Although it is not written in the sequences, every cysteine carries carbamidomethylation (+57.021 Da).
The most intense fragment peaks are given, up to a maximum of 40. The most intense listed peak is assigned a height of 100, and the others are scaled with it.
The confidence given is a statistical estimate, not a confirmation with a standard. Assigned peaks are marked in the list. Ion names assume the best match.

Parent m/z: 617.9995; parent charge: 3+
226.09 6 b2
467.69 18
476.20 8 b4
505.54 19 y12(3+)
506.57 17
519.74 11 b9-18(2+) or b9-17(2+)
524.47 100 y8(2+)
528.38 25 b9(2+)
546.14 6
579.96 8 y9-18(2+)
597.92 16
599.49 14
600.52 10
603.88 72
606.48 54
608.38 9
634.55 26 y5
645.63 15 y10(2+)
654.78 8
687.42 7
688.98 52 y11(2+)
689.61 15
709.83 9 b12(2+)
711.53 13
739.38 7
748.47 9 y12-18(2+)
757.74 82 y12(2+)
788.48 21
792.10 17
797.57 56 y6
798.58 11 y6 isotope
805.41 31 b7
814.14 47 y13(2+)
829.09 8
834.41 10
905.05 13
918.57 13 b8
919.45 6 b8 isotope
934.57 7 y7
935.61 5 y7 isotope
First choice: (+26.02)-QALHSLELHYQAFLR (0.80); else other (0.20)
Precursor neutral mass: 1850.977 Da

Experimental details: Species of origin: Homo sapiens. Conditions of this sample: strain: MCF-7; material: cells; extract: immunoprecipitate, in-gel trypsin digest. Peptides were produced with trypsin as the protease. Fragments were measured at unit resolution, so match them within 0.5 m/z.